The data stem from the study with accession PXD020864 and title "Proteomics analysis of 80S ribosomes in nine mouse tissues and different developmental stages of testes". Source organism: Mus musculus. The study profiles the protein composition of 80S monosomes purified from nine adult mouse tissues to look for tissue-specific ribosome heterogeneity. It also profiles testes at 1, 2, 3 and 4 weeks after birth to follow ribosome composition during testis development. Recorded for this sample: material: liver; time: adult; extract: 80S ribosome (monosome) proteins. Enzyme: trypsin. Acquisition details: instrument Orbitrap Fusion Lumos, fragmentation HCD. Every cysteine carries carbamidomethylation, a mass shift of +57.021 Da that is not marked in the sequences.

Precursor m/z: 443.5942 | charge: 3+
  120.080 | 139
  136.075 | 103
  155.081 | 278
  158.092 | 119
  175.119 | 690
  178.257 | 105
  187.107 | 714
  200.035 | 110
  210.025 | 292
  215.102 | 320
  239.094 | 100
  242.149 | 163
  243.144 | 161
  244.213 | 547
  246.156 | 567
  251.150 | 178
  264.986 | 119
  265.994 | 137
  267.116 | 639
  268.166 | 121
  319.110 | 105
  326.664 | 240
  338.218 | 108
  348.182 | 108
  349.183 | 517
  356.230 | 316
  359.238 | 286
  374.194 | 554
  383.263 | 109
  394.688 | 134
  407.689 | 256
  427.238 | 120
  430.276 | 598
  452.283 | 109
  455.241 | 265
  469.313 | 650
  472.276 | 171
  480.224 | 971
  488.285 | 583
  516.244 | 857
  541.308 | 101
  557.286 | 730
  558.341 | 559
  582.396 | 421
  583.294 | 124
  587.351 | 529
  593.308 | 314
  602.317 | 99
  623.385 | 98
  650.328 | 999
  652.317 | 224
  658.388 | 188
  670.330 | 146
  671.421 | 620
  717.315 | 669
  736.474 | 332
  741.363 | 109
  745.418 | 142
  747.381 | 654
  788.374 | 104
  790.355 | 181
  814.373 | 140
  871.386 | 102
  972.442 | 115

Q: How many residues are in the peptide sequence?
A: It has 12 residues.

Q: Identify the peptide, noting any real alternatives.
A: NKLILPGLMSSR (firm)

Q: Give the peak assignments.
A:
m/z 175.119: y1
m/z 349.183: y3
m/z 480.224: y4
m/z 593.308: y5
m/z 650.328: y6
m/z 747.381: y7
m/z 374.194: y7^2+
m/z 243.144: b2
m/z 356.230: b3
m/z 469.313: b4
m/z 582.396: b5
m/z 736.474: b7
m/z 158.092: y1-17
m/z 338.218: b3-18
m/z 452.283: b4-17
m/z 268.166: internal LPG